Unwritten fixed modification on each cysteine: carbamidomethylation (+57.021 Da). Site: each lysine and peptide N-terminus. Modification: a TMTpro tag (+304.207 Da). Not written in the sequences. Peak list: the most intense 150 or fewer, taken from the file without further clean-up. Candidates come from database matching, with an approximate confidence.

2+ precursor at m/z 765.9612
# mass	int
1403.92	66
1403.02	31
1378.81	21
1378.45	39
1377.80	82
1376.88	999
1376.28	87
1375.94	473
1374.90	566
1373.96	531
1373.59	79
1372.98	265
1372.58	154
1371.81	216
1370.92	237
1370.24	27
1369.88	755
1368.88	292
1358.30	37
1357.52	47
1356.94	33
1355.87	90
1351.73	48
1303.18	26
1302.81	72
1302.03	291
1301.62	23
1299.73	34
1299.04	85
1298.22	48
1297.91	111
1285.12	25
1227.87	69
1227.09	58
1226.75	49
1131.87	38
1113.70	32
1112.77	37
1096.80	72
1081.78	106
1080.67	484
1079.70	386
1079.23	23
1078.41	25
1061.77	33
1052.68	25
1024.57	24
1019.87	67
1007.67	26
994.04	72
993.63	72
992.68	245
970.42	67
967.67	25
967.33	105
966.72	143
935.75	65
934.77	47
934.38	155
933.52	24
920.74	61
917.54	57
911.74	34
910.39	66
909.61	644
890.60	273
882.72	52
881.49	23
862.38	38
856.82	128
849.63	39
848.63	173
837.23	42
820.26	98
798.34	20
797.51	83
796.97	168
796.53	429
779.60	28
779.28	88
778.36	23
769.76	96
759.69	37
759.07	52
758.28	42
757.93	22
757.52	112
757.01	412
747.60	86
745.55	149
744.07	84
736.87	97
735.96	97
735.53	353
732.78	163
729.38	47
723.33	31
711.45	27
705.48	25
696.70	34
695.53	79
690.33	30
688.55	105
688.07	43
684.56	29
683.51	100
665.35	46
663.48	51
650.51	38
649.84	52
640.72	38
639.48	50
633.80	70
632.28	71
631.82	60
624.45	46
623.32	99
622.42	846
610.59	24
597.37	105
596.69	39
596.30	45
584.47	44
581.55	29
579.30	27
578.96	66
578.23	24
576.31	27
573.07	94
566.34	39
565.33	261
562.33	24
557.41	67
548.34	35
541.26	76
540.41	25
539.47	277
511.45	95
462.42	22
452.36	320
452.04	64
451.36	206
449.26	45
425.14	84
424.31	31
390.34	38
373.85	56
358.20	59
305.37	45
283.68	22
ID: FSGSILGNK
ID confidence: low
Lower-ranked matches: FSGSLIGNK - low
Leucine and isoleucine cannot be told apart here.
Measured neutral mass: 1529.908 Da
Fragment annotation (best match):
424.31: a1
425.14: y5++
451.36: y1
452.36: b1
511.45: a2
539.47: b2
565.33: y2
566.34: y2 13C
622.42: y3
623.32: y3 13C
683.51: b4
684.56: b4 13C
735.53: y4
757.01: precursor-H2O++
796.53: b5
848.63: y5
849.63: y5 13C
909.61: b6
935.75: y6
966.72: b7
992.68: y7
993.63: y7 13C
1061.77: y8-H2O
1079.70: y8
1080.67: b8
1081.78: b8 13C

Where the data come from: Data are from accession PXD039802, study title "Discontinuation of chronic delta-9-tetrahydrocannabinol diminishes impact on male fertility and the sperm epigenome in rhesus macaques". Sample from Macaca mulatta. Conditions of this sample: run type: fraction series; material: seminal fluid; mixed conditions: pre-THC, moderate THC, heavy THC and post-discontinuation samples plus pooled reference. For digestion, trypsin was used. The instrument used was Orbitrap Fusion. Fragments were measured at unit resolution, so match them within 0.5 m/z.